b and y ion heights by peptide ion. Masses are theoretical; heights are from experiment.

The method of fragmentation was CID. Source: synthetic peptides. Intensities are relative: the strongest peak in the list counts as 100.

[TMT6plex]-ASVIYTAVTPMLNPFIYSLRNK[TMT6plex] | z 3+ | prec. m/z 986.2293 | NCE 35
301.21 (4) = b1
376.28 (14) = y1
388.24 (11) = b2
423.77 (9) = y5++
487.31 (19) = b3
490.32 (7) = y2
505.30 (3) = y6++
561.85 (1) = y7++
600.39 (34) = b4
635.38 (2) = y8++
646.42 (3) = y3
683.91 (17) = y9++
740.93 (11) = y10++
759.50 (3) = y4
763.46 (21) = b5
797.47 (10) = y11++
846.54 (20) = y5
862.99 (10) = y12++
864.50 (28) = b6
911.52 (100) = y13++
935.54 (32) = b7
962.04 (59) = y14++
1009.60 (15) = y6
1011.57 (30) = y15++
1034.61 (38) = b8
1047.09 (17) = y16++
1097.62 (30) = y17++
1122.68 (9) = y7
1135.66 (35) = b9
1179.15 (43) = y18++
1232.71 (3) = b10
1234.18 (10) = b20++
1235.69 (30) = y19++
1269.75 (5) = y8
1285.22 (6) = y20++
1291.21 (8) = b21++
1328.74 (11) = y21++
1363.75 (10) = b11
1366.80 (35) = y9
1476.83 (2) = b12
1480.85 (15) = y10
1590.88 (5) = b13
1593.93 (2) = y11
1724.97 (2) = y12
1822.02 (16) = y13
1923.07 (4) = y14

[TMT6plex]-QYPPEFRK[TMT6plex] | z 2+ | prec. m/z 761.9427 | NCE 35
358.23 (53) = b1
376.28 (24) = y1
501.80 (16) = y6++
521.29 (59) = b2
532.38 (3) = y2
574.31 (10) = b7++
583.33 (35) = y7++
618.34 (5) = b3
679.45 (61) = y3
715.40 (2) = b4
808.49 (4) = y4
844.44 (38) = b5
905.54 (11) = y5
991.51 (3) = b6
1002.59 (100) = y6
1147.61 (13) = b7
1165.66 (40) = y7

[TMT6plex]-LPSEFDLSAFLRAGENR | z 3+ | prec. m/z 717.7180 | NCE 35
289.16 (22) = y2
343.25 (24) = b1
475.23 (3) = y4
517.28 (2) = y9++
527.34 (2) = b3
546.26 (7) = y5
560.80 (2) = y10++
617.34 (100) = y11++
656.38 (13) = b4
674.85 (2) = y12++
702.36 (3) = y6
748.39 (8) = y13++
803.45 (11) = b5
812.91 (2) = y14++
838.96 (2) = b13++
856.42 (4) = y15++
867.47 (2) = b14++
904.95 (70) = y16++
918.48 (46) = b6
932.00 (46) = b15++
962.52 (1) = y8
989.02 (19) = b16++
1031.56 (2) = b7
1118.59 (1) = b8
1189.63 (2) = b9
1233.67 (2) = y11

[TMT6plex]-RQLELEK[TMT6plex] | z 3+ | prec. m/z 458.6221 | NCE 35
188.64 (2) = y1++
257.67 (28) = b2++
314.21 (9) = b3++
374.23 (4) = y4++
376.28 (100) = y1
378.73 (63) = b4++
386.27 (6) = b1
430.77 (18) = y5++
435.27 (7) = b5++
499.80 (15) = b6++
505.32 (2) = y2
514.33 (3) = b2
618.40 (61) = y3
627.41 (2) = b3
747.45 (12) = y4
756.46 (2) = b4
860.53 (10) = y5
869.54 (5) = b5
998.58 (2) = b6

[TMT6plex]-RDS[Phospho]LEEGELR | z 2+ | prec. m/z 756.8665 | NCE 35
288.20 (39) = y2
302.16 (2) = y5++
366.68 (3) = y6++
386.27 (25) = b1
417.25 (3) = y3
423.22 (2) = y7++
474.27 (34) = y4
501.30 (100) = b2
506.72 (4) = y8++
520.24 (3) = b6++
548.75 (8) = b7++
564.23 (3) = y9++
603.31 (33) = y5
613.27 (12) = b8++
668.30 (9) = b3
669.81 (12) = b9++
732.35 (26) = y6
781.38 (4) = b4
845.44 (29) = y7
910.42 (20) = b5
1012.43 (74) = y8
1039.47 (24) = b6
1096.49 (4) = b7
1127.46 (28) = y9
1225.53 (22) = b8
1338.61 (15) = b9

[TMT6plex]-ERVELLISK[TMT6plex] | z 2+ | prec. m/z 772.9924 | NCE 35
359.21 (7) = b1
376.28 (25) = y1
463.31 (49) = y2
485.30 (3) = b6++
515.31 (17) = b2
515.84 (5) = y7++
541.84 (2) = b7++
576.39 (22) = y3
585.36 (8) = b8++
593.89 (100) = y8++
614.38 (7) = b3
689.48 (17) = y4
743.42 (92) = b4
802.56 (48) = y5
856.51 (7) = b5
931.60 (12) = y6
969.59 (17) = b6
1030.67 (26) = y7
1082.68 (29) = b7
1169.71 (13) = b8
1186.77 (4) = y8

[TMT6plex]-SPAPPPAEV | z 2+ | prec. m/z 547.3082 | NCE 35
247.13 (2) = y2
317.20 (2) = b1
415.22 (2) = y4
485.29 (100) = b3
512.27 (6) = y5
582.34 (6) = b4
609.32 (79) = y6
679.40 (2) = b5
777.41 (2) = y8
847.49 (13) = b7
976.53 (1) = b8

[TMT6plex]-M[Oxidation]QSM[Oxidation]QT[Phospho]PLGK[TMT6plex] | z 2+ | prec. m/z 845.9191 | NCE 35
376.28 (6) = y1
377.21 (3) = b1
433.30 (11) = y2
505.26 (3) = b2
546.38 (2) = y3
592.30 (2) = b3
643.43 (100) = y4
657.82 (5) = y9++
739.33 (3) = b4
824.45 (3) = y5
867.39 (3) = b5
952.51 (2) = y6
1048.40 (1) = b6
1186.57 (2) = y8
1258.54 (5) = b8
1315.56 (2) = b9

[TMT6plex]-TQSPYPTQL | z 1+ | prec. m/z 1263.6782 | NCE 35
458.26 (11) = y4
459.28 (13) = b2
546.31 (35) = b3
621.32 (3) = y5
643.36 (4) = b4
718.38 (17) = y6
805.41 (8) = y7
806.42 (100) = b5
903.48 (3) = b6
933.47 (2) = y8
1004.53 (24) = b7
1132.58 (54) = b8

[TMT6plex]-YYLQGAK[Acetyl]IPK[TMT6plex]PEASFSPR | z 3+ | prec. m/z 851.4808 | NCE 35
272.17 (1) = y2
359.20 (1) = y3
393.23 (8) = b1
506.27 (1) = y4
548.31 (2) = b7++
556.30 (12) = b2
593.30 (3) = y5
624.35 (2) = y9++
653.37 (1) = b9++
664.34 (21) = y6
669.38 (13) = b3
672.88 (100) = y10++
729.42 (25) = y11++
793.38 (2) = y7
797.44 (18) = b4
814.47 (5) = y12++
832.00 (18) = b10++
854.46 (5) = b5
878.50 (16) = y14++
890.44 (39) = y8
925.50 (18) = b6
942.53 (48) = y15++
945.05 (11) = b12++
980.57 (4) = b13++
999.07 (13) = y16++
1024.09 (2) = b14++
1080.60 (22) = y17++
1095.60 (41) = b7
1097.62 (7) = b15++
1141.14 (4) = b16++
1189.66 (10) = b17++
1208.69 (31) = b8
1247.69 (3) = y9
1344.75 (56) = y10
1457.83 (5) = y11
1627.94 (1) = y12